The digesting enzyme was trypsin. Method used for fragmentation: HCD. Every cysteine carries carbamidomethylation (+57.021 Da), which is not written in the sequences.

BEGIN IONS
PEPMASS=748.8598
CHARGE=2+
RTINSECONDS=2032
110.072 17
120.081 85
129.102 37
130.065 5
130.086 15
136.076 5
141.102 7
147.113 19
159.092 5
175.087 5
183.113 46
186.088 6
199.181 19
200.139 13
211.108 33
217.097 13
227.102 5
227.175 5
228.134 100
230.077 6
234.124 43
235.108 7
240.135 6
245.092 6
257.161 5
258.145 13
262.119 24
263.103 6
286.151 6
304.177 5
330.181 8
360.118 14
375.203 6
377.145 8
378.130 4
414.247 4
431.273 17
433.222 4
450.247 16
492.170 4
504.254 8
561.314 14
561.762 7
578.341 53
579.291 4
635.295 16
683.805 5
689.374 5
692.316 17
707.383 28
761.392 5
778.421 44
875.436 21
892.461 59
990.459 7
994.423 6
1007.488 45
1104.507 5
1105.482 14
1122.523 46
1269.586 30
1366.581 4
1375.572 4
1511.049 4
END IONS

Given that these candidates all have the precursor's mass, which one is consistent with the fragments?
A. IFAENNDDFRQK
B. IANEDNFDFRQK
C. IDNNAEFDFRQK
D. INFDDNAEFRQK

(D)
The b and y ions that match come to 4 for A, 4 for B, 4 for C and 15 for D.

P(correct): 0.99
What each peak is:
* 120.081 = imm. F
* 129.102 = y(1)-H2O
* 130.086 = y(1)-NH3
* 147.113 = y(1)
* 186.088 = NA internal
* 200.139 = a(2)
* 211.108 = b(2)-NH3
* 228.134 = b(2)
* 230.077 = DN internal
* 234.124 = NF-CO internal
* 235.108 = FD-CO internal
* 257.161 = y(2)-H2O
* 258.145 = y(2)-NH3
* 262.119 = NF internal
* 263.103 = FD internal
* 304.177 = FR internal
* 375.203 = b(3)
* 377.145 = NFD internal
* 378.130 = FDD internal
* 414.247 = y(3)-NH3
* 431.273 = y(3)
* 433.222 = EFR internal
* 492.170 = NFDD internal
* 504.254 = y(8)(2+)
* 561.314 = y(4)-NH3
* 561.762 = y(9)(2+)
* 578.341 = y(4)
* 635.295 = y(10)(2+)
* 683.805 = y(11)-NH3(2+)
* 689.374 = y(5)-H2O
* 692.316 = y(11)(2+)
* 707.383 = y(5)
* 761.392 = y(6)-NH3
* 778.421 = y(6)
* 875.436 = y(7)-NH3
* 892.461 = y(7)
* 990.459 = y(8)-NH3
* 1007.488 = y(8)
* 1104.507 = y(9)-H2O
* 1105.482 = y(9)-NH3
* 1122.523 = y(9)
* 1269.586 = y(10)